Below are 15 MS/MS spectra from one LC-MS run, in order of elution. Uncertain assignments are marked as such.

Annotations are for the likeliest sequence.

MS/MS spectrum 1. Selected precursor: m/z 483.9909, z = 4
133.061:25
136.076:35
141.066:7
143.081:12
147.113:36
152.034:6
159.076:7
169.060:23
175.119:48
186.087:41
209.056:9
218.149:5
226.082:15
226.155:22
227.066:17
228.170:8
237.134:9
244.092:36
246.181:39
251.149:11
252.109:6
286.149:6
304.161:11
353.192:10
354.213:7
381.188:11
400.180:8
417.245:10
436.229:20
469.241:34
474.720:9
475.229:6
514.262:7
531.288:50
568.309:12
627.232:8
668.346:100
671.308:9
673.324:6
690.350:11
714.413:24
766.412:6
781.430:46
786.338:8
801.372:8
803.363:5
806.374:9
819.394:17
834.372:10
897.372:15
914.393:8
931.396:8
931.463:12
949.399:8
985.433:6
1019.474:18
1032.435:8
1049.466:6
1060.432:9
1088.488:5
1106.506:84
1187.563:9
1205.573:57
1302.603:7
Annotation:
- 147.113: y1+ +K
- 246.181: y2+ +V
- 714.413: y6+
- 931.463: y16++
- 143.081: b2+ +AA
- 671.308: b6+
- 786.338: b7+ +D
- 228.170: y2-H2O+
- 136.076: Imm-Y
First choice: AAQDERDVNGYPKQDVK
ID confidence: probable
Probable co-eluting peptide: DQVSAEETERER (3+), giving y1+ 175.119, b2+ 244.092, y2+ 304.161, y5+ 690.350, y6+ 819.394, y8+ 1019.474, y9+ 1106.506, y10+ 1205.573

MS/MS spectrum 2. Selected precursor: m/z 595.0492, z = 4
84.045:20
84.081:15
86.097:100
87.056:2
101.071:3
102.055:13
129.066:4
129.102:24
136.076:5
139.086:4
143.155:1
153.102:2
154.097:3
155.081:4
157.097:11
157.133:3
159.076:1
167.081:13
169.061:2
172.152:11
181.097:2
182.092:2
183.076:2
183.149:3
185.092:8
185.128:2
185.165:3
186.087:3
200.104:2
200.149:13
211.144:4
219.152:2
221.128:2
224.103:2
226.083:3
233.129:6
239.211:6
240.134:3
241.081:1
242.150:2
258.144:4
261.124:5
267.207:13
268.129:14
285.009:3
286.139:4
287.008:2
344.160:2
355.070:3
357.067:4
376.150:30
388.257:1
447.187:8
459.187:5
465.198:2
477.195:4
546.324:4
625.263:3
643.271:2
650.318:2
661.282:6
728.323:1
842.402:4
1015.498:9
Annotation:
- 388.257: y3+ +LQK
- 546.324: y5+ +SA
- 200.104: b2+ +QA
- 129.102: y1-H2O+
- 258.144: y2-NH3+
- 182.092: b2-H2O+
- 183.076: b2-NH3+
- 1015.498: b9-H2O+
- 650.318: b12-H2O++
- 101.071: a1+
- 84.045: Imm-E-H2O
- 84.081: Imm-K-NH3
- 86.097: Imm-L/I
- 87.056: Imm-N
- 102.055: Imm-E
- 136.076: Imm-Y
First choice: QAASYIRNEVANEEAGQSALQK
ID confidence: uncertain

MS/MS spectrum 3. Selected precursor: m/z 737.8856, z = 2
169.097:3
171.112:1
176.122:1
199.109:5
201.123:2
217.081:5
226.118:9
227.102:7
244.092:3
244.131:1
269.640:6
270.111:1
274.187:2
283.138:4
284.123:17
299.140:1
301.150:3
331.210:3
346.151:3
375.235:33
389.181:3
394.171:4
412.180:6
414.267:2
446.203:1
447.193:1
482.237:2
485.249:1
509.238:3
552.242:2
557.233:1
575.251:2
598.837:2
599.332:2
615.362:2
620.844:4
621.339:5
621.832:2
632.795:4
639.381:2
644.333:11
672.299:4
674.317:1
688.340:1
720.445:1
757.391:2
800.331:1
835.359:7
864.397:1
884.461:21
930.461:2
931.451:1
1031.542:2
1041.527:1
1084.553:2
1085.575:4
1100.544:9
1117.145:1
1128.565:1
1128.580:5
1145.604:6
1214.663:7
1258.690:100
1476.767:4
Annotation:
- 274.187: y2+ +VR
- 375.235: y3+ +T
- 644.333: y6+ +PGD
- 1145.604: y10+
- 1258.690: y11+ +L
- 217.081: b2+ +TD
- 1100.544: b10+
- 1128.580: y10-NH3+
- 620.844: y11-H2O++
- 621.339: y11-NH3++
- 171.112: internal PT-CO
- 199.109: internal PT
- 201.123: internal TV
- 599.332: internal PTFRP
First choice: TDLPTFRPGDTVR
ID confidence: probable

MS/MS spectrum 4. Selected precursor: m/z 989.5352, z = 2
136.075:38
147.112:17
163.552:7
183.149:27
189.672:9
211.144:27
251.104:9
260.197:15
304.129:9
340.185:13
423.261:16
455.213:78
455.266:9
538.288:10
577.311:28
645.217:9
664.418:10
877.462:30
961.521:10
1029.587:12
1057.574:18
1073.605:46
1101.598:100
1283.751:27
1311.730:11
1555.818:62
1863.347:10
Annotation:
- 147.112: y1+ +K
- 260.197: y2+ +L
- 423.261: y3+ +Y
- 538.288: y4+ +D
- 877.462: y7+ +PIE
- 577.311: b5+
- 1101.598: b10+
- 1311.730: b12+ +PI
- 1555.818: b14+ +ED
- 1073.605: y9-H2O+
- 304.129: b3-H2O+
- 1283.751: a12+
- 183.149: internal LP-CO
- 211.144: internal LP
- 340.185: internal PIE
- 455.213: internal PIED
- 136.075: Imm-Y
First choice: GTYVRPVNTLPIEDYLK
ID confidence: probable

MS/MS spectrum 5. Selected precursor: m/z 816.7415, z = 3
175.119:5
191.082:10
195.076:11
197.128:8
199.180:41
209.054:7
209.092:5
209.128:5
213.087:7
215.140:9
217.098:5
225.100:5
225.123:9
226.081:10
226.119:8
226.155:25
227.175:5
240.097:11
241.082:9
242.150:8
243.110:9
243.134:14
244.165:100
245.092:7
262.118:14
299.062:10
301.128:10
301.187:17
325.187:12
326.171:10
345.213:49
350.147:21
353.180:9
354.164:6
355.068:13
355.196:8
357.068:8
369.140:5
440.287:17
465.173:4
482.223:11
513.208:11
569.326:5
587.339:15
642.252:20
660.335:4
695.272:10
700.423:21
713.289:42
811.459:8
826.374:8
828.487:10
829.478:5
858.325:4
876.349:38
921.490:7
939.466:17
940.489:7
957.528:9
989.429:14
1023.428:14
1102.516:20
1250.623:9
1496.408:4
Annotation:
- 244.165: y2+ +PK
- 345.213: y3+ +T
- 587.339: y5+ +EL
- 700.423: y6+ +L
- 828.487: y7+ +Q
- 957.528: y8+ +E
- 227.175: b2+ +IL
- 1102.516: b9+
- 226.155: y2-H2O+
- 440.287: y4-H2O+
- 569.326: y5-H2O+
- 811.459: y7-NH3+
- 940.489: y8-NH3+
- 199.180: a2+
- 326.171: internal LPD
- 350.147: internal PDH
- 513.208: internal PDHY
- 642.252: internal PDHYE
- 713.289: internal PDHYEA
First choice: ILPDHYEAYFNQEQLELTPK
ID confidence: probable

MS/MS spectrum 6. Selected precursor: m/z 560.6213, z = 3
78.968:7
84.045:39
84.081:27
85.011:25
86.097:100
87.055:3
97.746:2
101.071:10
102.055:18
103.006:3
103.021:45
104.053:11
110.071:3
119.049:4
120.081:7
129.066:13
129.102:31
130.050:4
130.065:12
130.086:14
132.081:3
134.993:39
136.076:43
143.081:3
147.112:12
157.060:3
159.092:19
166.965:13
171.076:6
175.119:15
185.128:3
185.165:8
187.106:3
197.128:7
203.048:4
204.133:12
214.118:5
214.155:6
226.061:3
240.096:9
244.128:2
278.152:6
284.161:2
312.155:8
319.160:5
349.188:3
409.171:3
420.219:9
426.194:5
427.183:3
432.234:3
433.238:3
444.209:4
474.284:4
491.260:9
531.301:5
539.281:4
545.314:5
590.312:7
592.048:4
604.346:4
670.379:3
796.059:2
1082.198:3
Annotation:
- 147.112: y1+ +K
- 204.133: y2+ +G
- 319.160: y3+ +D
- 590.312: y6+ +GLT
- 444.209: b4+
- 670.379: b6+ +LI
- 129.102: y1-H2O+
- 130.086: y1-NH3+
- 187.106: y2-NH3+
- 312.155: b3-NH3+
- 426.194: b4-H2O+
- 427.183: b4-NH3+
- 539.281: b5-H2O+
- 101.071: a1+
- 214.155: a2+
- 84.045: Imm-E-H2O
- 84.081: Imm-K-NH3
- 86.097: Imm-L/I
- 102.055: Imm-E
- 136.076: Imm-Y
First choice: QISDLIEQYGLTDGK
ID confidence: probable

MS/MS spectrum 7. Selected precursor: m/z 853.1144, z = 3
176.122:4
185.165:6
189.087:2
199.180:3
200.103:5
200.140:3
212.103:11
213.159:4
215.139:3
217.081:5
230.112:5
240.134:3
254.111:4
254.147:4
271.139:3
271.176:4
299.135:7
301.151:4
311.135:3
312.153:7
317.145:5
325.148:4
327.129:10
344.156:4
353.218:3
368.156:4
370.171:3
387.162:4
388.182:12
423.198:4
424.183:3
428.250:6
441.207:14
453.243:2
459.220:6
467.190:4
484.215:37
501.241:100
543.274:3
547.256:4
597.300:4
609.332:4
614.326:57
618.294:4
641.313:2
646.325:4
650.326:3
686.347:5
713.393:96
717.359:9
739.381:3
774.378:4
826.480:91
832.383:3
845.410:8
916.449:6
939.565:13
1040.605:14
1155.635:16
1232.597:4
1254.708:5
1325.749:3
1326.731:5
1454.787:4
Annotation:
- 501.241: y4+
- 614.326: y5+ +I
- 713.393: y6+ +V
- 826.480: y7+ +I
- 939.565: y8+ +L
- 1040.605: y9+ +T
- 1155.635: y10+ +D
- 1254.708: y11+ +V
- 1325.749: y12+ +A
- 1454.787: y13+ +E
- 189.087: b2+ +ST
- 317.145: b3+ +Q
- 388.182: b4+ +A
- 459.220: b5+ +A
- 686.347: b8+ +GGI
- 1232.597: b13+
- 387.162: y3-NH3+
- 484.215: y4-NH3+
- 597.300: y5-NH3+
- 299.135: b3-H2O+
- 370.171: b4-H2O+
- 441.207: b5-H2O+
- 739.381: b9-H2O+
- 543.274: b12-H2O++
- 185.165: internal IV-CO
- 200.103: internal QA
- 212.103: internal PN
- 213.159: internal IV
- 215.139: internal TL
- 217.081: internal DT
- 230.112: internal TQ
- 271.139: internal QAA
- 301.151: internal TQA
- 327.129: internal PND
- 428.250: internal KEAV
First choice: STQAAGGIASMKEAVDTLIVIPNDR
ID confidence: secure

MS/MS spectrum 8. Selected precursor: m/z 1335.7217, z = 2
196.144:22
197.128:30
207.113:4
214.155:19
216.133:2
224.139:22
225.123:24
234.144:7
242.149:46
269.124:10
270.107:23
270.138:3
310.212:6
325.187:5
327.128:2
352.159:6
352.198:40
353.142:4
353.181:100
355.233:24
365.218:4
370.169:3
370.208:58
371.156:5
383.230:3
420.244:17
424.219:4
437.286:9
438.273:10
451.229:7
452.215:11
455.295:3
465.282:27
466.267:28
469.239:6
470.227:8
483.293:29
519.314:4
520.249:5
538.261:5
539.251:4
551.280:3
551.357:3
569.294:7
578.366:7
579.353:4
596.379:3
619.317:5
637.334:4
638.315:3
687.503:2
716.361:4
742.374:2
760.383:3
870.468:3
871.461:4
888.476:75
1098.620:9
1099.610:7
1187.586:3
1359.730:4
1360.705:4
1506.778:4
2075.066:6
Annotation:
- 234.144: y2+ +SK
- 420.244: y4+ +SV
- 519.314: y5+ +V
- 888.476: y9+
- 1098.620: y11+ +PI
- 1359.730: y14+ +SSS
- 1506.778: y15+ +F
- 2075.066: y21+
- 242.149: b2+ +QI
- 370.208: b3+ +Q
- 483.293: b4+ +I
- 596.379: b5+ +I
- 216.133: y2-H2O+
- 870.468: y9-H2O+
- 871.461: y9-NH3+
- 224.139: b2-H2O+
- 225.123: b2-NH3+
- 352.198: b3-H2O+
- 353.181: b3-NH3+
- 465.282: b4-H2O+
- 466.267: b4-NH3+
- 578.366: b5-H2O+
- 579.353: b5-NH3+
- 214.155: a2+
- 455.295: a4+
- 269.124: internal PGN
- 270.107: internal PGD
- 355.233: internal IQI
- 365.218: internal PIPG
- 371.156: internal PGDT
- 469.239: internal PGNTV
- 470.227: internal PGDTV
- 569.294: internal PGDTVV
First choice: QIQIIPGDTVVFSSSPIPGNTVSVSK
ID confidence: probable

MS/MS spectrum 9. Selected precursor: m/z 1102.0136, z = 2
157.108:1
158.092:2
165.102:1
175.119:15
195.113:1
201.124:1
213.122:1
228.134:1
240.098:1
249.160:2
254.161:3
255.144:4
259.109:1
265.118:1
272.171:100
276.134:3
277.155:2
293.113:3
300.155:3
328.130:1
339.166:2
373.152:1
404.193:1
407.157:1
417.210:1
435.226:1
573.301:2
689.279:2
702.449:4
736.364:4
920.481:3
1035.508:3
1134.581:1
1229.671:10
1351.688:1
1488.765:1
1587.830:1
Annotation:
- 175.119: y1+ +R
- 272.171: y2+ +P
- 573.301: y5+ +SVD
- 736.364: y6+ +Y
- 920.481: y8+ +AI
- 1035.508: y9+ +D
- 1134.581: y10+ +V
- 300.155: b3+ +ADL
- 157.108: y1-H2O+
- 158.092: y1-NH3+
- 254.161: y2-H2O+
- 255.144: y2-NH3+
- 689.279: b6-NH3+
- 249.160: internal LY-CO
- 265.118: internal YE-CO
- 277.155: internal LY
- 293.113: internal YE
- 407.157: internal YEN
- 435.226: internal AIYS
First choice: ADLYENFTDVDAIYSVDPR
ID confidence: probable

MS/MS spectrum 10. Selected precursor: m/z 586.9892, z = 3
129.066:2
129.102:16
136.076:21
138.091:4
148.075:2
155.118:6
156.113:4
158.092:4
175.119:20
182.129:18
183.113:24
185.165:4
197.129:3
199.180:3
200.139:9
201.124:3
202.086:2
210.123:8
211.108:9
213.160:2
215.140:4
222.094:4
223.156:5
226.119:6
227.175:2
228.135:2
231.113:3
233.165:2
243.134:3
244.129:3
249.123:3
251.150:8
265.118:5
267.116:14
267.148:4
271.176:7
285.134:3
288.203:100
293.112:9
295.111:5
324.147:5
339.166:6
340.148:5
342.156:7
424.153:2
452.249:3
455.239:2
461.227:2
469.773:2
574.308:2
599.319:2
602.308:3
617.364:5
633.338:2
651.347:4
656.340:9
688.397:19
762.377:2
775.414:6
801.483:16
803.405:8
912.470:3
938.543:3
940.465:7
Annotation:
- 175.119: y1+ +R
- 288.203: y2+ +I
- 617.364: y5+ +TLD
- 688.397: y6+ +A
- 801.483: y7+ +L
- 938.543: y8+ +H
- 469.773: y8++
- 228.135: b2+ +QV
- 158.092: y1-NH3+
- 271.176: y2-NH3+
- 210.123: b2-H2O+
- 211.108: b2-NH3+
- 339.166: b3-H2O+
- 340.148: b3-NH3+
- 452.249: b4-H2O+
- 599.319: b5-H2O+
- 656.340: b6-H2O+
- 803.405: b7-H2O+
- 940.465: b8-H2O+
- 200.139: a2+
- 197.129: internal TL-H2O
- 215.140: internal TL
- 223.156: internal HL-CO
- 243.134: internal EL
- 251.150: internal HL
- 285.134: internal FH
- 342.156: internal GFH
- 455.239: internal GFHL
First choice: QVELFGFHLATLDIR
ID confidence: secure

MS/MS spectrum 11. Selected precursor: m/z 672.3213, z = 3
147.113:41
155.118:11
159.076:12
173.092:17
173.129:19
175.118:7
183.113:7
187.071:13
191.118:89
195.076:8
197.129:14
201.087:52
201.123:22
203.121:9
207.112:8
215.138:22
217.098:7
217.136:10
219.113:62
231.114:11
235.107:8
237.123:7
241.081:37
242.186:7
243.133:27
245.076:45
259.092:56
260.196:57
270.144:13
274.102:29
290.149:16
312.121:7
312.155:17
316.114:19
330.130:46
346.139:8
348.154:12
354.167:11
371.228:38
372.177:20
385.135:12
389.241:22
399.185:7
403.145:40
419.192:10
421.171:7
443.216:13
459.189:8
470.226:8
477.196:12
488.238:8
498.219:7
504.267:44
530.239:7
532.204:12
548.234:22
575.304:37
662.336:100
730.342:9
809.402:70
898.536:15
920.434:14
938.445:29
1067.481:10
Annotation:
- 147.113: y1+ +K
- 260.196: y2+ +I
- 389.241: y3+ +E
- 504.267: y4+ +D
- 575.304: y5+ +A
- 662.336: y6+ +S
- 809.402: y7+ +F
- 938.445: y8+ +E
- 1067.481: y9+ +E
- 219.113: b2+ +AF
- 290.149: b3+ +A
- 419.192: b4+ +E
- 548.234: b5+ +E
- 242.186: y2-H2O+
- 371.228: y3-H2O+
- 920.434: y8-H2O+
- 730.342: b7-H2O+
- 191.118: a2+
- 159.076: internal SA
- 173.092: internal AE-CO
- 173.129: internal IS-CO
- 183.113: internal IS-H2O
- 187.071: internal AD
- 201.087: internal AE
- 201.123: internal IS
- 207.112: internal FS-CO
- 215.138: internal EI-CO
- 217.098: internal FS-H2O
- 235.107: internal FS
- 241.081: internal EE-H2O
- 243.133: internal EI
- 245.076: internal DE
- 259.092: internal EE
- 274.102: internal SAD
- 312.121: internal AEE-H2O
- 316.114: internal ADE
- 330.130: internal AEE
- 348.154: internal FAE
- 354.167: internal EEI-H2O
- 372.177: internal EEI
- 403.145: internal SADE
- 421.171: internal FSAD
- 443.216: internal AEEI
- 477.196: internal FAEE
First choice: AFAEEISSLEEFSADEIK
ID confidence: secure

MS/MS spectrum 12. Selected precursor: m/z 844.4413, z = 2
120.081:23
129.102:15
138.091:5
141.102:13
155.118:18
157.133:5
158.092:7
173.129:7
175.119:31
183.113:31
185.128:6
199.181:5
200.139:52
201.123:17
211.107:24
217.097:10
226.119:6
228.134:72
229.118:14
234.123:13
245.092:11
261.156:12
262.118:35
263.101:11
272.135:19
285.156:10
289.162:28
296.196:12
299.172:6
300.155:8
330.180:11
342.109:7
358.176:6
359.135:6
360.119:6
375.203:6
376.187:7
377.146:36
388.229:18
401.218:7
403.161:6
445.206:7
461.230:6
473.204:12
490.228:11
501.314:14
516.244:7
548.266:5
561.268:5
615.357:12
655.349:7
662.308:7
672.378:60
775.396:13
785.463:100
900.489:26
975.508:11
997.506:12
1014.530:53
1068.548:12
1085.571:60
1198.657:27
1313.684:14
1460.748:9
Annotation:
- 175.119: y1+ +R
- 289.162: y2+ +N
- 388.229: y3+ +V
- 501.314: y4+ +L
- 615.357: y5+ +N
- 672.378: y6+ +G
- 785.463: y7+ +L
- 900.489: y8+ +D
- 1014.530: y9+ +N
- 1085.571: y10+ +A
- 1198.657: y11+ +L
- 1313.684: y12+ +D
- 1460.748: y13+ +F
- 228.134: b2+ +IN
- 375.203: b3+ +F
- 490.228: b4+ +D
- 158.092: y1-NH3+
- 272.135: y2-NH3+
- 655.349: y6-NH3+
- 997.506: y9-NH3+
- 1068.548: y10-NH3+
- 211.107: b2-NH3+
- 358.176: b3-NH3+
- 473.204: b4-NH3+
- 200.139: a2+
- 157.133: internal LA-CO
- 185.128: internal LA
- 201.123: internal DL-CO
- 229.118: internal DL
- 234.123: internal NF-CO
- 262.118: internal NF
- 263.101: internal FD
- 285.156: internal LGN
- 299.172: internal LAN
- 300.155: internal DLA
- 376.187: internal FDL
- 377.146: internal NFD
- 120.081: Imm-F
First choice: INFDLANDLGNLVNR
ID confidence: secure

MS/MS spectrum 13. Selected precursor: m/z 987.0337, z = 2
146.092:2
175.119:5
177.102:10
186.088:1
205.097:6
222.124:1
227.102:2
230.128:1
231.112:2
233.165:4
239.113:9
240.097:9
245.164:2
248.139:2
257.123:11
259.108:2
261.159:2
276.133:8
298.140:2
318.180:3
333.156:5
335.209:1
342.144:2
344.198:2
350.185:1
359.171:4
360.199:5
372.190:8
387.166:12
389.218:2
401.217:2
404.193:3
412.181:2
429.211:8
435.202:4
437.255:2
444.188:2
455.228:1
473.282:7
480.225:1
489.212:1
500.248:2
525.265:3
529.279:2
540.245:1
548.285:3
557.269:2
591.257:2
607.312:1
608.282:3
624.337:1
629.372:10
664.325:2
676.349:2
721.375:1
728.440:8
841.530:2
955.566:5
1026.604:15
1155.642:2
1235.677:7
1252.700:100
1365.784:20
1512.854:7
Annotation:
- 175.119: y1+ +R
- 360.199: y3+ +AN
- 473.282: y4+ +I
- 629.372: y6+ +GV
- 728.440: y7+ +V
- 841.530: y8+ +I
- 955.566: y9+ +N
- 1026.604: y10+ +A
- 1155.642: y11+ +E
- 1252.700: y12+ +P
- 1365.784: y13+ +L
- 1512.854: y14+ +F
- 205.097: b2+ +GF
- 333.156: b3+ +Q
- 608.282: b5+ +QF
- 1235.677: y12-NH3+
- 444.188: b4-NH3+
- 591.257: b5-NH3+
- 177.102: a2+
- 186.088: internal AN
- 227.102: internal PE
- 233.165: internal FL-CO
- 248.139: internal FQ-CO
- 257.123: internal QQ
- 261.159: internal FL
- 276.133: internal FQ
- 298.140: internal PEA
- 389.218: internal QFL
- 404.193: internal FQQ
- 412.181: internal PEAN
- 525.265: internal PEANI
- 624.337: internal PEANIV
First choice: GFQQFLPEANIVGVIANR
ID confidence: secure

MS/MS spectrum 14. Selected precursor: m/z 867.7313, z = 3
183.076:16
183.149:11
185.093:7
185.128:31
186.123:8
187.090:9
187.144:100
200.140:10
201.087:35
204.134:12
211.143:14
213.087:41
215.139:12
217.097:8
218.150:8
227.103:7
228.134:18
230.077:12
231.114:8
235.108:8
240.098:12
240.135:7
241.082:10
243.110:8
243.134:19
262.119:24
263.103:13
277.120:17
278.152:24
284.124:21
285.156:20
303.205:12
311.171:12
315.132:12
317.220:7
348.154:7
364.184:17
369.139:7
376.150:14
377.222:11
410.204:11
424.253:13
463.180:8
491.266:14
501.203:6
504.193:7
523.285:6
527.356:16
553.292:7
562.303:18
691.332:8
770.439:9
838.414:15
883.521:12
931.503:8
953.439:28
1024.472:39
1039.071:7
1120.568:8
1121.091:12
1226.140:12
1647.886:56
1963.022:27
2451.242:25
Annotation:
- 278.152: y2+ +MK
- 377.222: y3+ +V
- 491.266: y4+ +N
- 562.303: y5+ +A
- 691.332: y6+ +E
- 838.414: y7+ +F
- 953.439: y8+ +D
- 1024.472: y9+ +A
- 185.128: b2+ +AL
- 523.285: b6-NH3+
First choice: ALLNGAQEEQFNMMADFEANVMK
ID confidence: probable
Probable co-eluting peptide: TITDSVFAEHLETYLLENPIVAK (3+), giving b2+ 215.139, y2+ 218.150, y3+ 317.220, y5+ 527.356, y7+ 770.439, y8+ 883.521

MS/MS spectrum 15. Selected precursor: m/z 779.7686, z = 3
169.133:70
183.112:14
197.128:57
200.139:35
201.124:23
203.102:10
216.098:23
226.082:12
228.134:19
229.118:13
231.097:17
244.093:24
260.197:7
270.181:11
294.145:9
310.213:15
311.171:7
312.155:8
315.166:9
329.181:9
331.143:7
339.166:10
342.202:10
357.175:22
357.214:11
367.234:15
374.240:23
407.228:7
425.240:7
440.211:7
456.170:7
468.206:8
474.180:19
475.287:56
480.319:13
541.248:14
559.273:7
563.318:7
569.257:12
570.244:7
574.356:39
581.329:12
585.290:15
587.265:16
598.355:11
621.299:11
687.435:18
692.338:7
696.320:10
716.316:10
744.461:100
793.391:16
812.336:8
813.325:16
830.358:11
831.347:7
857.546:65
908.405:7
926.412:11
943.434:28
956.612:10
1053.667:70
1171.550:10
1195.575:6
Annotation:
- 260.197: y2+ +IK
- 374.240: y3+ +N
- 475.287: y4+ +T
- 574.356: y5+ +V
- 687.435: y6+ +I
- 744.461: y7+ +G
- 857.546: y8+ +I
- 956.612: y9+ +V
- 1053.667: y10+ +P
- 231.097: b2+ +TE
- 474.180: b4+ +QD
- 587.265: b5+ +I
- 716.316: b6+ +E
- 830.358: b7+ +N
- 943.434: b8+ +I
- 1171.550: b10+ +LD
- 357.214: y3-NH3+
- 456.170: b4-H2O+
- 569.257: b5-H2O+
- 570.244: b5-NH3+
- 812.336: b7-H2O+
- 813.325: b7-NH3+
- 926.412: b8-NH3+
- 203.102: a2+
- 559.273: a5+
- 169.133: internal PV-CO
- 183.112: internal VT-H2O
- 197.128: internal PV
- 200.139: internal NI-CO
- 201.124: internal VT
- 216.098: internal TN
- 228.134: internal NI
- 229.118: internal DI
- 244.093: internal QD
- 270.181: internal VIG
- 310.213: internal LPV
- 311.171: internal TNI-H2O
- 315.166: internal VTN
- 329.181: internal TNI
- 342.202: internal ILD
- 357.175: internal QDI
- 367.234: internal PVIG
- 425.240: internal DLPV
- 480.319: internal PVIGI
First choice: TEQDIENILDLPVIGIVTNIK
ID confidence: secure

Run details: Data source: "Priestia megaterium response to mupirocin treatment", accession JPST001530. Source species: Priestia megaterium NBRC 15308 = ATCC 14581. The study examines the expression of two isoleucyl-tRNA synthetase genes (ileS1, constitutive; ileS2, stress-induced and conferring mupirocin resistance) in Priestia megaterium. Cells were grown under control conditions and with mupirocin, and their proteomes were analysed. Protease: trypsin. Run on Q Exactive.